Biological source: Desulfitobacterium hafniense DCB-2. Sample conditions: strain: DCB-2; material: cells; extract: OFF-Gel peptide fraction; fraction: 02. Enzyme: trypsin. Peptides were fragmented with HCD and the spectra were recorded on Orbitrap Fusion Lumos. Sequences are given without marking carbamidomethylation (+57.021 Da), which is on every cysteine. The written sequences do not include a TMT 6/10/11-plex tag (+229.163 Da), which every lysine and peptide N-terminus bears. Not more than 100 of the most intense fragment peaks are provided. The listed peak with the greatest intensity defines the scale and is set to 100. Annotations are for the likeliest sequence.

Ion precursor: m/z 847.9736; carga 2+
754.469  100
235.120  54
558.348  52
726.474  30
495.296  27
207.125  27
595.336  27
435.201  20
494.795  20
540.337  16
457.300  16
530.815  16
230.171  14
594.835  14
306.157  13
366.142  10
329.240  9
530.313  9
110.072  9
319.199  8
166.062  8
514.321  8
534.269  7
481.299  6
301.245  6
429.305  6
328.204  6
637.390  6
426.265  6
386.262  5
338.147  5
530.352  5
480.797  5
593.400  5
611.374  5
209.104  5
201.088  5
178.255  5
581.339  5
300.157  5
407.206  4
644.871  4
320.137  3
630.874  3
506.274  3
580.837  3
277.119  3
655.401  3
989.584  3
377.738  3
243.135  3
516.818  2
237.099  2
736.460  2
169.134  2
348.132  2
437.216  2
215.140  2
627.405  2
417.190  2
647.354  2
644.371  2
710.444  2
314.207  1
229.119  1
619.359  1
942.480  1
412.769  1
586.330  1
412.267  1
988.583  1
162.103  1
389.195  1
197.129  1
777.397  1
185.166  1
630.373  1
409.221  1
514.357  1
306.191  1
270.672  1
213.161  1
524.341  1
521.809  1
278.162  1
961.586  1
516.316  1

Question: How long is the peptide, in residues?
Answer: Peptide length = 14 residues.

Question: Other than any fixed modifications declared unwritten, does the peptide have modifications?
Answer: No.

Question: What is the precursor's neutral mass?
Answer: A neutral mass of 1693.933 Da follows from (m/z − 1.00728) × 2.

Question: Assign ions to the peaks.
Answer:
329.240	b1
386.262	b2
457.300	b3
558.348	b4
655.401	b5
754.469	b6
988.583	b8
494.795	b8^2
530.313	b9^2
594.835	b10^2
644.371	b11^2
277.119	y2-H2O
540.337	b4-H2O
637.390	b5-H2O
736.460	b6-H2O
301.245	a1
429.305	a3
530.352	a4
627.405	a5
726.474	a6
169.134	int PV-CO
185.166	int VL-CO
197.129	int PV
201.088	int AE
207.125	int PH-CO
209.104	int HA
213.161	int VL
215.140	int LE-CO
229.119	int EV
235.120	int PH
243.135	int LE
300.157	int AEV
306.157	int PHA
320.137	int HAE-H2O
338.147	int HAE
435.201	int PHAE
437.216	int HAEV
534.269	int PHAEV
647.354	int PHAEVL
110.072	Imm-H
230.171	cleaved tag

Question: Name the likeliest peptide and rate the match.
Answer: VGATPVPHAEVLEF 99%